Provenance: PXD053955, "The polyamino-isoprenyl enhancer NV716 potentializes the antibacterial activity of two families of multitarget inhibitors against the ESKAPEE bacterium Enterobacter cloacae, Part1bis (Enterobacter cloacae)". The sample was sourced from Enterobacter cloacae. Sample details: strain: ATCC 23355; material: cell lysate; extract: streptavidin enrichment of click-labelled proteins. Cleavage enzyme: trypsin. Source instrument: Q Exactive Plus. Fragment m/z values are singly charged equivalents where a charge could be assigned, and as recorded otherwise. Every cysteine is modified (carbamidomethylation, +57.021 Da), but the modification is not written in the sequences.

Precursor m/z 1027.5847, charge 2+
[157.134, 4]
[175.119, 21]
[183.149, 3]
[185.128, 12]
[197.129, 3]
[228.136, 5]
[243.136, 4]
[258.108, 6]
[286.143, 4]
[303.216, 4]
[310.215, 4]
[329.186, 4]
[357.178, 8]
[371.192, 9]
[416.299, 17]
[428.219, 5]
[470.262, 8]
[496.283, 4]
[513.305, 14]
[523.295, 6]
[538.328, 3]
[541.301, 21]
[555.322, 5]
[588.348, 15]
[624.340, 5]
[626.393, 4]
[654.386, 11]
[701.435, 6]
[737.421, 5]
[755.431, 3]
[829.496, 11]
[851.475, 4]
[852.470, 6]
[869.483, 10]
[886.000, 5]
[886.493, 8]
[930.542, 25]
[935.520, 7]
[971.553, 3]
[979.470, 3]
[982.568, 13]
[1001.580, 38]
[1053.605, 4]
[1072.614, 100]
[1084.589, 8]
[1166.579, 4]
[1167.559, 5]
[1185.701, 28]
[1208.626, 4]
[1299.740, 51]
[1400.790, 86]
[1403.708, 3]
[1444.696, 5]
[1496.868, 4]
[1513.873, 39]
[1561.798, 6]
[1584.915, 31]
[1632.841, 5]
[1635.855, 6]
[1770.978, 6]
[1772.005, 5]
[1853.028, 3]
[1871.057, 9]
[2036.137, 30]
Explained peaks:
a2 157.134
y1 175.119
b2 185.128
int NI 228.136
int GEA 258.108
int VGE 286.143
y2 303.216
int LTN 329.186
int AVGE 357.178
int GEAL 371.192
y3 416.299
b5 470.262
a6 513.305
b6-18 523.295
b6 541.301
y5 588.348
a7 626.393
b7 654.386
y6 701.435
b8-18 737.421
b8 755.431
y7 829.496
b9-18 851.475
b9 869.483
y17^2 886.000
y8 930.542
y18^2 935.520
b10 982.568
y9 1001.580
b11 1053.605
y10 1072.614
y11 1185.701
y12 1299.740
y13 1400.790
y14-17 1496.868
y14 1513.873
y15 1584.915
y17 1770.978
y18-17 1853.028
Assignment: LAVGEALTNIAATQIGDIKR
Reliability: very strong
Formula: C89H156N26O29
Backbone bonds with an ion: 16 of 19
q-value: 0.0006
Measured neutral mass: 2053.155 Da